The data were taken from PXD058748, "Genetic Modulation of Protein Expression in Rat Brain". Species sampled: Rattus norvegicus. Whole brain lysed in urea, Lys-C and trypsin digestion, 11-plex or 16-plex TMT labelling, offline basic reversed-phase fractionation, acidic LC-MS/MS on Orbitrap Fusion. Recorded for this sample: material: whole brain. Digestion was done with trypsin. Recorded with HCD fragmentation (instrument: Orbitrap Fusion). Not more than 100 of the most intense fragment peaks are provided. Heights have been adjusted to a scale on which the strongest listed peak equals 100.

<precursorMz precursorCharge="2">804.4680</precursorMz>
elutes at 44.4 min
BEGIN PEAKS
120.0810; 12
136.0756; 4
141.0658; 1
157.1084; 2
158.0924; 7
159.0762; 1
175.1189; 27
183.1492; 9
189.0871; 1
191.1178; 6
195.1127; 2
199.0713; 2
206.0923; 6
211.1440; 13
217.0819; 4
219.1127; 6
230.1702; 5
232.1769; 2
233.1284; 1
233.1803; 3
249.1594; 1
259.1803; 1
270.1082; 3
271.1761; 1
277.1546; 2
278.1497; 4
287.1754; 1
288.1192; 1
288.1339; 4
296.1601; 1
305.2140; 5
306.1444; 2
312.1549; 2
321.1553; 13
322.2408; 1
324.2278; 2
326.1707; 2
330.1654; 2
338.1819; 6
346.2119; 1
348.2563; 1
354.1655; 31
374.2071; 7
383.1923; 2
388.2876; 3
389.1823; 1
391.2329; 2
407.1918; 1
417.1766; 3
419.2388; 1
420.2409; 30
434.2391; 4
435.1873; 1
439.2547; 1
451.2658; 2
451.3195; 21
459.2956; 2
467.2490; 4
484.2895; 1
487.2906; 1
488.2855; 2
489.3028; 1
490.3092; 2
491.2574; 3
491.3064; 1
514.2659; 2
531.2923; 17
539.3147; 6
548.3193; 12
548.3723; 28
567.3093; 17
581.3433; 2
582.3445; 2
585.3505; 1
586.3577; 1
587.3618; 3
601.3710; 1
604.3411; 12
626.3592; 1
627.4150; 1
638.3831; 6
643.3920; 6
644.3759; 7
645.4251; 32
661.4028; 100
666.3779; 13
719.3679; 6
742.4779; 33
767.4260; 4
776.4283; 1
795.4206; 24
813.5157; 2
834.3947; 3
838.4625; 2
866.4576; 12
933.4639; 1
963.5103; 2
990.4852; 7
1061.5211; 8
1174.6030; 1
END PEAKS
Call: [TMTpro]-DFVEAPPPK[TMTpro], high, 99%
Mods: a TMTpro tag on the N-terminus and a TMTpro tag on K9
Monoisotopic mass: 1606.9216 Da
Intensity explained: 37%
Backbone bonds with an ion: 8 of 8
Organism: Rattus norvegicus
Observed mass: 1606.921 Da
Interpreted peaks:
120.08,F immonium
305.21,tag ion
420.24,b(1)
451.32,y(1)
539.31,a(2)
548.37,y(2)
567.31,b(2)
627.42,y(3)-H2O
638.38,a(3)
645.43,y(3)
666.38,b(3)
742.48,y(4)
767.43,a(4)
795.42,b(4)
813.52,y(5)
838.46,a(5)
866.46,b(5)
963.51,b(6)